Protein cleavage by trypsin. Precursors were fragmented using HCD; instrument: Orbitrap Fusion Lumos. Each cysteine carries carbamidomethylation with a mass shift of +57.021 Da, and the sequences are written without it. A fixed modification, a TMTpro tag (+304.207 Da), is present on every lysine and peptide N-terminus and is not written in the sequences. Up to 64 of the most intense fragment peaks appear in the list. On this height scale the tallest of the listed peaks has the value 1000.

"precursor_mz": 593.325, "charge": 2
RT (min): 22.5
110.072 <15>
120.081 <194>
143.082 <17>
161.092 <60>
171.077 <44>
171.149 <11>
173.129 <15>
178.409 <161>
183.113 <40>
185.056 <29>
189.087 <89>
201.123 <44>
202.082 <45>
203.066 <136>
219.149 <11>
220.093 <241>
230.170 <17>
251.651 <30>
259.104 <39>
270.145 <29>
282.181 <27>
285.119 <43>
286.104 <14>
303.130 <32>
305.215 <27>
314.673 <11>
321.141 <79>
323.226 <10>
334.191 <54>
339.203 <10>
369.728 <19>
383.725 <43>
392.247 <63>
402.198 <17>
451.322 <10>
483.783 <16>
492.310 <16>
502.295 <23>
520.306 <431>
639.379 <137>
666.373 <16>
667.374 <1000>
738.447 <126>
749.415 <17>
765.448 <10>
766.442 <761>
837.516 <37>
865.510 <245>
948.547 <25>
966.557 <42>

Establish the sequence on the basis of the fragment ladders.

The precursor has m/z 593.325 and charge 2+, which gives a neutral mass of 1184.635 Da.

In the b series, reading runs from the N-terminus and begins at a proton (1.007):
b1 392.247: +391.240 = S with the terminal +304.21
b2 520.306: +128.059 = Q
b3 667.374: +147.068 = F
b4 766.442: +99.068 = V
b5 865.510: +99.068 = V
b6 966.557: +101.047 = T
Interval from the last b ion to the full peptide (MH+ less H2O): 201.08 = a mass that would fit N + S

From these steps alone: SQFVVT(201.08 Da).

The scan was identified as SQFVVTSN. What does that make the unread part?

SN accounts for the 201.08 gap (calc. 201.075).
Peptide mass: 1184.636 Da (calculated).

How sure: firm, 99%
Fragment annotation:
y2 +SN 220.093
y3 +T 321.141
b1 +S 392.247
b2 +Q 520.306
b3 +F 667.374
b4 +V 766.442
b5 +V 865.510
b6 +T 966.557
y2-H2O 202.082
y2-NH3 203.066
y3-H2O 303.130
y4-H2O 402.198
b2-H2O 502.295
b4-NH3 749.415
b6-H2O 948.547
a2 492.310
a3 639.379
a4 738.447
a5 837.516
int. TS-CO 161.092
int. TS-H2O 171.077
int. VT-CO 173.129
int. VT-H2O 183.113
int. TS 189.087
int. VT 201.123
imm(F) 120.081
whole tag 305.215